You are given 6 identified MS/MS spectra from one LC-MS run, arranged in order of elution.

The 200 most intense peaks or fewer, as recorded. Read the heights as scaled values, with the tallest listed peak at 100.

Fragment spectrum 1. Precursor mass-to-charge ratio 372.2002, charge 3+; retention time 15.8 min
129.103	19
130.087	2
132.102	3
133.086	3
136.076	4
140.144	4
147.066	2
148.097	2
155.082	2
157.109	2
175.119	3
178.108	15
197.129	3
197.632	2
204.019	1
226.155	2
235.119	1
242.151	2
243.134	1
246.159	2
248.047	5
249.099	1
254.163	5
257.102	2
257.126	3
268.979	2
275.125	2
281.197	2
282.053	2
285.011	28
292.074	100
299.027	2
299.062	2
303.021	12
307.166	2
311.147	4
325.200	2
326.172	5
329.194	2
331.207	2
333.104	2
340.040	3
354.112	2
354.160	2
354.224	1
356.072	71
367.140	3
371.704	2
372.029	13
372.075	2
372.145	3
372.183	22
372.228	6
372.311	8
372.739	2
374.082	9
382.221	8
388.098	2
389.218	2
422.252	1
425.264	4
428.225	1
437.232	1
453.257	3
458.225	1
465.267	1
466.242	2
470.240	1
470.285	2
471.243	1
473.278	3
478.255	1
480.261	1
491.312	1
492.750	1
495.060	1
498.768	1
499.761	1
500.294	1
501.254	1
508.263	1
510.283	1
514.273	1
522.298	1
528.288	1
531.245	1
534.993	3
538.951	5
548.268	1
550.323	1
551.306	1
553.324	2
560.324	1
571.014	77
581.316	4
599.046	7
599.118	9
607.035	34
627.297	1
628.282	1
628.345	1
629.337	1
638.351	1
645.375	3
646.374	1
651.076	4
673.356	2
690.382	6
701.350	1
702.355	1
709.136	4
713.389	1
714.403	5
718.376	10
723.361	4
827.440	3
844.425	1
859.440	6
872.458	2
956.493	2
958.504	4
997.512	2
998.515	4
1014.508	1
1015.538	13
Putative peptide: RPAGAQHHQL, probability 0.90
Bond coverage: 8 of 9; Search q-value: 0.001; Species: Homo sapiens
Peak identities:
132.102  y1
242.151  y2-H2O
243.134  y2-NH3
254.163  b2
325.200  b3
354.224  a4
382.221  b4
425.264  a5
428.225  b8²⁺
453.257  b5
553.324  a6
581.316  b6
690.382  a7
701.350  b7-NH3
702.355  b7-NH3+i
718.376  b7

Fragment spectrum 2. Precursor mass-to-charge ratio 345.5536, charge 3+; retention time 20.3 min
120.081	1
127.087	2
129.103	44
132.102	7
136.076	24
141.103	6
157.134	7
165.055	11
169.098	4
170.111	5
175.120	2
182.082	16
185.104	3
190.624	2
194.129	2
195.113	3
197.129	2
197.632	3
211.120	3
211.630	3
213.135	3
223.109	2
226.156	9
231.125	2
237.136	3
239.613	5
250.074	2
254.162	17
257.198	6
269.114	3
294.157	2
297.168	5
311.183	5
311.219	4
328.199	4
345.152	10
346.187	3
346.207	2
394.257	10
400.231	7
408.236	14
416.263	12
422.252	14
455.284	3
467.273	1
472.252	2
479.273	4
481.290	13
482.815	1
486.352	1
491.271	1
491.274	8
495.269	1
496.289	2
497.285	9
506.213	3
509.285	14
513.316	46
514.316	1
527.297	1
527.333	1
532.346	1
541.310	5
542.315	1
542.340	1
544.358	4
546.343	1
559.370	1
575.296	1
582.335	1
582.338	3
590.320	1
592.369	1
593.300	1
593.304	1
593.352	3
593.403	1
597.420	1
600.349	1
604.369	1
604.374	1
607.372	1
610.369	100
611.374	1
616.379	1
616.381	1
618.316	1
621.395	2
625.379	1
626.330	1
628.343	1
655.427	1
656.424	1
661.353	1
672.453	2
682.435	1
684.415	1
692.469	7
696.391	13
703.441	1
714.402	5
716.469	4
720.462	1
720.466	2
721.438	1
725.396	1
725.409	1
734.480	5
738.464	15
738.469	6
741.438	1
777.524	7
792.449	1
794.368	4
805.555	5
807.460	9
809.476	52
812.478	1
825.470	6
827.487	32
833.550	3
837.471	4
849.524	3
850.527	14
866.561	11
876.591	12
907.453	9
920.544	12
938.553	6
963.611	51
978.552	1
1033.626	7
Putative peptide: APKKPPQRL, probability 0.99
Bond coverage: 7 of 8; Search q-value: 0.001; Species: Homo sapiens
Peak identities:
132.102  y1
141.103  a2
169.098  b2
416.263  y3
479.273  int(PPQR)
496.289  y4-NH3
513.316  y4
514.316  y4+i
610.369  y5
611.374  y5+i
721.438  y6-NH3
738.464  y6
866.561  y7
963.611  y8

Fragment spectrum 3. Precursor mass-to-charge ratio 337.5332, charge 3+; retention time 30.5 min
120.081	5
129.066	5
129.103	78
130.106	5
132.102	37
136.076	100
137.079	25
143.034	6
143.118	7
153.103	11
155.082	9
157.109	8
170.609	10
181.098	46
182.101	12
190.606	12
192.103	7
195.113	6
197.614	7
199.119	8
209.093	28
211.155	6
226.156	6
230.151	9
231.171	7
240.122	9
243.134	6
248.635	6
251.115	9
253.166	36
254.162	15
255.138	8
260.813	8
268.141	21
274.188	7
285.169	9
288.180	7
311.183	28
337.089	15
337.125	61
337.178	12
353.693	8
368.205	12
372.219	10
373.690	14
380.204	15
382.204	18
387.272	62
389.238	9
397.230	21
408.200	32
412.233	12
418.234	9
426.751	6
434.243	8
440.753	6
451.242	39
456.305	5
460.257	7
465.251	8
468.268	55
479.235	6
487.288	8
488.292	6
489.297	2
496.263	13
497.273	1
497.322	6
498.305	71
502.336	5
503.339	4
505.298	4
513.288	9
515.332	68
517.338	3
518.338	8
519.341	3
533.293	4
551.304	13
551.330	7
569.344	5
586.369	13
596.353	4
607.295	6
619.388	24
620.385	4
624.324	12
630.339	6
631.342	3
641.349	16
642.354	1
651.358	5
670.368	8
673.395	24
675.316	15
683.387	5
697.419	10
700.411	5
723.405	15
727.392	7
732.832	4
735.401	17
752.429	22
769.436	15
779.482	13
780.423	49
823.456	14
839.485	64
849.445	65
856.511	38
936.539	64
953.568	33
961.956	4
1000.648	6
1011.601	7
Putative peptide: GPRNAQRVL, probability 0.99
Bond coverage: 8 of 8; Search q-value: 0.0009; Species: Homo sapiens
Peak identities:
132.102  y1
155.082  b2
231.171  y2
240.122  b5-NH3²⁺
248.635  b5²⁺
311.183  b3
368.205  int(PRN)
382.204  b7-NH3²⁺
387.272  y3
408.200  b4-NH3
468.268  a5
479.235  b5-NH3
496.263  b5
497.322  y4-H2O
498.305  y4-NH3
515.332  y4
569.344  y5-NH3
586.369  y5
607.295  b6-NH3
624.324  b6
683.387  y6-NH3
700.411  y6
723.405  int(PRNAQR)
752.429  a7
780.423  b7
839.485  y7-NH3
856.511  y7
936.539  y8-NH3
953.568  y8

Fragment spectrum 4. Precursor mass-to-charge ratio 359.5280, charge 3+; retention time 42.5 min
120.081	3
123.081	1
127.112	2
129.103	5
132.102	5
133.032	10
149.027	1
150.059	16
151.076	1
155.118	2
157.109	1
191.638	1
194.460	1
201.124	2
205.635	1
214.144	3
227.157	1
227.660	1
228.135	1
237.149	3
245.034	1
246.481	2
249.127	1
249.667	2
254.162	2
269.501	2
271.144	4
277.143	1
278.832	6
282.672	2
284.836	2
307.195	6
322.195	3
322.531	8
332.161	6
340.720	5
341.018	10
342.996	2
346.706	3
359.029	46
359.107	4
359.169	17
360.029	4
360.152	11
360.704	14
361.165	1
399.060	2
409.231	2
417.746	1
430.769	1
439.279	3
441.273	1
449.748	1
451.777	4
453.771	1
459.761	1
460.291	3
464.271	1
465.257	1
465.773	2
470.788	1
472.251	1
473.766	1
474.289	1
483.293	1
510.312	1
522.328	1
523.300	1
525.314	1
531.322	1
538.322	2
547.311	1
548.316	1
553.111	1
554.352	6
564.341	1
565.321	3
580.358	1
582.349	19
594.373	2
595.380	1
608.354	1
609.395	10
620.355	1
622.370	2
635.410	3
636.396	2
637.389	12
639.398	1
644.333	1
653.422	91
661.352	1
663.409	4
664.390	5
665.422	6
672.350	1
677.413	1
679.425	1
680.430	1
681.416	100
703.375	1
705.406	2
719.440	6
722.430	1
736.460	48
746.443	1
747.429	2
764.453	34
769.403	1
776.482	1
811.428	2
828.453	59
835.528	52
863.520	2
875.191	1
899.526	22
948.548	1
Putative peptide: RPRATVM[+15.9949]VM, probability 0.99
Bond coverage: 6 of 8; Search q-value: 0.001; Species: Homo sapiens
Peak identities:
150.059  y1
205.635  b3²⁺
249.127  y2
254.162  b2
282.672  b5-H2O²⁺
525.314  int(PRATV)
554.352  a5
564.341  b5-H2O
565.321  b5-NH3
582.349  b5
653.422  a6
663.409  b6-H2O
664.390  b6-NH3
672.350  int(PRATVM[+15.9949])
681.416  b6
764.453  b7-CH4SO
811.428  b7-NH3
828.453  b7
863.520  b8-CH4SO

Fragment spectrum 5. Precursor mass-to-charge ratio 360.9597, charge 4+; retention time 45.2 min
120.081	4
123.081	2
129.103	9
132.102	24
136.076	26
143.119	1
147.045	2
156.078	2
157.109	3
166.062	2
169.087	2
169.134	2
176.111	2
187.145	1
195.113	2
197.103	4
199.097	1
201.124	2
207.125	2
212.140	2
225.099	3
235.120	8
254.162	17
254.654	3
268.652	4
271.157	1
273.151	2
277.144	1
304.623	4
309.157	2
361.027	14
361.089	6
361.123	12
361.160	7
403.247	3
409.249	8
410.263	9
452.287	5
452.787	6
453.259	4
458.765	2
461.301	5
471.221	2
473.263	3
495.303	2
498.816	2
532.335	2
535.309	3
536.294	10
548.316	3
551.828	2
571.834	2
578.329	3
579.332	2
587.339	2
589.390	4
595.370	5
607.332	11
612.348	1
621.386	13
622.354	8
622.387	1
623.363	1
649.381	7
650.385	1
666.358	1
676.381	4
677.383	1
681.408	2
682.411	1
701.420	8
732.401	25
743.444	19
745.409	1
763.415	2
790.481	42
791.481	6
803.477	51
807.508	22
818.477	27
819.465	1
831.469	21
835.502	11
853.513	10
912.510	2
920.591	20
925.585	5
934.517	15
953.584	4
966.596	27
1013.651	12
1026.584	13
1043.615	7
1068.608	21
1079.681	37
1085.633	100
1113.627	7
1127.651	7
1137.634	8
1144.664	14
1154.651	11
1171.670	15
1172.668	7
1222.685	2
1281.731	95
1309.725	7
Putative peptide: RPRPPRPLDSHL, probability 0.98
Bond coverage: 6 of 11; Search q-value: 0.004; Species: Homo sapiens
Peak identities:
132.102  y1
254.162  b2
410.263  b3
471.221  y4
578.329  b10-NH3²⁺
587.339  b5-NH3
666.358  int(PRPLDS)
676.381  int(PPRPLD)
677.383  int(PPRPLD)+i
701.420  int(PRPPRP)
743.444  b6-NH3
934.517  y8
953.584  b8-NH3
1068.608  b9-NH3
1085.633  b9
1154.651  b10-H2O
1281.731  a11
1309.725  b11

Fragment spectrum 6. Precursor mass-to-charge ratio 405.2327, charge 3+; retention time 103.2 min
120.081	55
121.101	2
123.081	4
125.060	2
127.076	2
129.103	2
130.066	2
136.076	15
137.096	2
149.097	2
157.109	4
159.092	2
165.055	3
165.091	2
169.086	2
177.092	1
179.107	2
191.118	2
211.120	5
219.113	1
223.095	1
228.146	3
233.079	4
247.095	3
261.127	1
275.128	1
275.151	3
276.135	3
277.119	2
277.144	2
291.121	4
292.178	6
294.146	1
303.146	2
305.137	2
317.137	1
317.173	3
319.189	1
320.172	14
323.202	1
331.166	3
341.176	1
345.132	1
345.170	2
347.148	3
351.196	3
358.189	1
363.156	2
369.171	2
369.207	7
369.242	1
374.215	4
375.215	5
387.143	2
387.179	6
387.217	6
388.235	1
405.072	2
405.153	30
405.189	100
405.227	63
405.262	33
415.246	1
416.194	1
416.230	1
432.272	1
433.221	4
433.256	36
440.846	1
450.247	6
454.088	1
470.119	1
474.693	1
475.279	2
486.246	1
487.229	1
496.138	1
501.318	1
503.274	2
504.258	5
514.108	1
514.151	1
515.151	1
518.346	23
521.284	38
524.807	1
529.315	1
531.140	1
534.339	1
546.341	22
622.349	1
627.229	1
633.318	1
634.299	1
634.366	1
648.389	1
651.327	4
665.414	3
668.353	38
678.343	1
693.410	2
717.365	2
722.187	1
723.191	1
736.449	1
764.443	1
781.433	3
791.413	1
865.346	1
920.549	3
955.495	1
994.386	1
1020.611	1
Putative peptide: RYLLFARQF, probability 0.99
Bond coverage: 7 of 8; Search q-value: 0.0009; Species: Homo sapiens
Peak identities:
120.081  imm F
136.076  imm Y
191.118  int(FA-CO)
219.113  int(FA)
228.146  int(AR)
276.135  y2-H2O
277.119  y2-NH3
292.178  a2
294.146  y2
303.146  b2-NH3
320.172  b2
374.215  b6-NH3²⁺
375.215  int(FAR)
415.246  b3-H2O
416.230  b3-NH3
433.221  y3-NH3
433.256  b3
450.247  y3
503.274  y4-H2O
504.258  y4-NH3
518.346  a4
521.284  y4
524.807  b8²⁺
529.315  b4-NH3
546.341  b4
651.327  y5-NH3
665.414  a5
668.353  y5
693.410  b5
736.449  a6
764.443  b6
781.433  y6
920.549  b7

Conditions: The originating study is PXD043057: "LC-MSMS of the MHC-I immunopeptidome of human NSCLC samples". The sample derives from Homo sapiens. Recorded for this sample: material: lung tumor tissue; clinical group: non-small cell lung carcinoma; extract: MHC class I immunoprecipitation (W6/32), eluted peptides. The workflow contained no protease digestion step. Which instrument? orbitrap.